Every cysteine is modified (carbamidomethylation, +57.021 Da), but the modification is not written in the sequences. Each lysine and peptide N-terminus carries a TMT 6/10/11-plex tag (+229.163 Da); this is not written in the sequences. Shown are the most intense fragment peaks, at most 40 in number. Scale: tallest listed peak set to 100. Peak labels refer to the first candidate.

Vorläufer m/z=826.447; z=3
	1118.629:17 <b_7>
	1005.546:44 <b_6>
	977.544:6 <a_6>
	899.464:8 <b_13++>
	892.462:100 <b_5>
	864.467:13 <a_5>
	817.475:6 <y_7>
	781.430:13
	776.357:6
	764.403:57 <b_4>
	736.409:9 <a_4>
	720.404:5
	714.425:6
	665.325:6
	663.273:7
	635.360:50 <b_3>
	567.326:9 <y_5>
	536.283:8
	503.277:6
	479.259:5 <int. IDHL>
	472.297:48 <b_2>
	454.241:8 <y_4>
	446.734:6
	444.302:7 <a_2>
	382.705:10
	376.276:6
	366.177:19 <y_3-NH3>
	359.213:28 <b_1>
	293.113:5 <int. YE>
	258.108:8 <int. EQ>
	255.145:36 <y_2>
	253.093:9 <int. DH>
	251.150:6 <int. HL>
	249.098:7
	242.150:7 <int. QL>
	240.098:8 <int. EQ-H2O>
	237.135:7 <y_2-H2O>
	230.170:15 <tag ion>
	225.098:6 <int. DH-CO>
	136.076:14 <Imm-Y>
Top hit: EIYEQLLQEGIDHLLAQHV
Match confidence: 0.99
Modified residues: only the fixed ones
Chemical formula: C109[13C]4H178N27[15N]O34
Monoisotopic mass: 2476.3165 Da
Backbone bonds with an ion: 12 of 18
Organism: Homo sapiens
Precursor neutral mass: 2476.319 Da
Termini: one end was not made by the enzyme
Order taken from the database: Q8-D12, A16-Q17, H18-V19

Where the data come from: Species of origin: Homo sapiens. Sample details: material: lung tissue; clinical group: never-smoker lung adenocarcinoma without EGFR or ALK alteration; extract: tryptic peptides, high-pH reversed-phase fraction, global proteome; fraction: 17. The peptides come from proteins digested with trypsin. The instrument was Q Exactive, and the fragmentation method was HCD.